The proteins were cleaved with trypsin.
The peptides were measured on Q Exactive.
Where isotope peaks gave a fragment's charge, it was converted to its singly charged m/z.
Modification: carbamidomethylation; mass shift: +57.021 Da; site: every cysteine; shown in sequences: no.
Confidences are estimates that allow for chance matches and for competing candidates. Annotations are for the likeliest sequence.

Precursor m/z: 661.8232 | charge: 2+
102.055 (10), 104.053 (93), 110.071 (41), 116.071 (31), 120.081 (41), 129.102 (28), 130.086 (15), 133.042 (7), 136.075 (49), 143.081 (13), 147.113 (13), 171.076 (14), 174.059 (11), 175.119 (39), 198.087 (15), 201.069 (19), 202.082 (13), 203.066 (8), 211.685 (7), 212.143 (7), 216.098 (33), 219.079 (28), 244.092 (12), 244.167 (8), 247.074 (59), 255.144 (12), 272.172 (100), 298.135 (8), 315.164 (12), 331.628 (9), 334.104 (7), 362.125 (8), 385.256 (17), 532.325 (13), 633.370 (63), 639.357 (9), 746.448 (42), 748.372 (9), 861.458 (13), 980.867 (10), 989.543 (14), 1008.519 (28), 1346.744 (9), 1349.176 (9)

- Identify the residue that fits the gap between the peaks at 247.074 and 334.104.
  The spacing comes out at 87.030. That corresponds to serine (S), residue mass 87.032.

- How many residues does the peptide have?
  11 residues.

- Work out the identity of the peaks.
  175.119: y1 +R
272.172: y2 +P
385.256: y3 +I
532.325: y4 +F
633.370: y5 +T
746.448: y6 +L
989.543: y8 +NE
247.074: b2 +MD
334.104: b3 +S
255.144: y2-NH3
219.079: a2
202.082: internal SN
203.066: internal DS
216.098: internal NE-CO
244.092: internal NE
102.055: imm. E
104.053: imm. M
120.081: imm. F

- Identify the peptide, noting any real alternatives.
  MDSNELTFIPR - 0.99

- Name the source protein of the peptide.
  Immunoglobulin superfamily containing leucine-rich repeat protein (ISLR, O14498), residues 129 to 139.